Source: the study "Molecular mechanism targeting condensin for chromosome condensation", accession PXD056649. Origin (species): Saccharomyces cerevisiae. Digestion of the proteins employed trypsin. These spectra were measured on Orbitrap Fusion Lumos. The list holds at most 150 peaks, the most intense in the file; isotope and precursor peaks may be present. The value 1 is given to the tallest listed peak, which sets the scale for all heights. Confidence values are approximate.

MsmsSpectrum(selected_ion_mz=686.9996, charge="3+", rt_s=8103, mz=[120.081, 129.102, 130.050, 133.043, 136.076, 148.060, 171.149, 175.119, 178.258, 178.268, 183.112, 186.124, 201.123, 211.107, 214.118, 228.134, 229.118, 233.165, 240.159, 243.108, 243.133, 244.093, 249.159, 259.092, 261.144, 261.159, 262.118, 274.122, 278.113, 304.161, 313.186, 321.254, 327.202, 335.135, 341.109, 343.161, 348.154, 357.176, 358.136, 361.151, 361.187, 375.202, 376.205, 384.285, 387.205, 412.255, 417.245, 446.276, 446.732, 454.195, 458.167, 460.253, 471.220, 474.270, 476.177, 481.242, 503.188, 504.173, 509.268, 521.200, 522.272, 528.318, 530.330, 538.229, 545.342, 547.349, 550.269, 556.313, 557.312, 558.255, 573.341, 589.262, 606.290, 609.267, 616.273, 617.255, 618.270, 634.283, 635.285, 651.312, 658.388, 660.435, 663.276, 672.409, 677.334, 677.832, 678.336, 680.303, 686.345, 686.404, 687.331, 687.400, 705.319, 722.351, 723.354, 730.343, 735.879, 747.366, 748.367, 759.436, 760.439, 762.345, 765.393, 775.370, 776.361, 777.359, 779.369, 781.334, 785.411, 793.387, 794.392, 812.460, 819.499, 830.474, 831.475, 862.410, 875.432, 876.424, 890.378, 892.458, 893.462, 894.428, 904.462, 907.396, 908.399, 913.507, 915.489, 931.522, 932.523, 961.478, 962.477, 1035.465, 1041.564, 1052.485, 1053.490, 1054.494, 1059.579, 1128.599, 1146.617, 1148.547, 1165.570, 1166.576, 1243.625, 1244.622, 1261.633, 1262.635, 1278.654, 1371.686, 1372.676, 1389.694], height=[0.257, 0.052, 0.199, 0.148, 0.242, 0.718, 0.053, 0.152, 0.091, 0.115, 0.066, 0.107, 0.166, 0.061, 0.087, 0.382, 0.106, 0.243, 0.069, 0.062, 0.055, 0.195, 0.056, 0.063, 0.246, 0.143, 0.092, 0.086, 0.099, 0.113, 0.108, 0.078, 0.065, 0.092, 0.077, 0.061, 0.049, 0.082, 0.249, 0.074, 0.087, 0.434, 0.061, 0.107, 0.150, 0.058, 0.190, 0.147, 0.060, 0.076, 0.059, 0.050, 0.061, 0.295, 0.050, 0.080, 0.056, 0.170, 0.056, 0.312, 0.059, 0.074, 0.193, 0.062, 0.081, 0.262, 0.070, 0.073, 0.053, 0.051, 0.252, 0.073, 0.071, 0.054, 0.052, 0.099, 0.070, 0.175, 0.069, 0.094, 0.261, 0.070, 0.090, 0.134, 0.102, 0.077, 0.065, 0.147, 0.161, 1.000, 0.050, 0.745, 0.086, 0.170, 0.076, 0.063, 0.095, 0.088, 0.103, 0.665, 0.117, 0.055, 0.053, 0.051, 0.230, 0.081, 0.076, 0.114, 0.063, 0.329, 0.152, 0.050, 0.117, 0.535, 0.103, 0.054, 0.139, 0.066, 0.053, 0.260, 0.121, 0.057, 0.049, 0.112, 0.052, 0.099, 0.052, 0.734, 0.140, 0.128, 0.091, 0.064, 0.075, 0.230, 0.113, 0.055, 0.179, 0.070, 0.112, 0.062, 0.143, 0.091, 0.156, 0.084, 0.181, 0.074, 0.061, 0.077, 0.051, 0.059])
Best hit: LNFFEAAVC[Carbamidomethyl]LLYNGADLE - 99%
Mods: carbamidomethylation on C9; Precursor mass error: +0.1 ppm; Matched intensity: 35%; Cleavages seen: 13 of 17; Protein's organism: Saccharomyces cerevisiae; Measured neutral mass: 2057.977 Da; Peptide ends: one end was not made by the enzyme; Order not shown by the fragments: L1-N2, N13-D16
Explained peaks:
y1: 148.060
y2: 261.144
y6: 618.270
y7: 781.334
y8: 894.428
b2: 228.134
b3: 375.202
b4: 522.272
b5: 651.312
b6: 722.351
b7: 793.387
b8: 892.458
b9: 1052.485
b10: 1165.570
b11: 1278.654
y1-H2O: 130.050
y2-H2O: 243.133
b2-NH3: 211.107
b5-NH3: 634.283
b6-NH3: 705.319
b7-H2O: 775.370
b7-NH3: 776.361
b8-NH3: 875.432
b9-NH3: 1035.465
b10-NH3: 1148.547
b11-NH3: 1261.633
a7: 765.393
internal NGA: 243.108
internal GAD: 244.093
internal YNG: 335.135
internal FEA: 348.154
internal GADL: 357.176
internal NGAD: 358.136
internal C[Carbamidomethyl]LL: 387.205
internal NFFE: 538.229
internal C[Carbamidomethyl]LLY: 550.269
immonium F: 120.081
immonium C(cam): 133.043
immonium Y: 136.076
b3 iso1: 376.205
b5-NH3 iso1: 635.285
b6 iso1: 723.354
b7-NH3 iso1: 777.359
b7 iso1: 794.392
b8 iso1: 893.462
b9 iso1: 1053.490
b9 iso2: 1054.494
b10 iso1: 1166.576
b11-NH3 iso1: 1262.635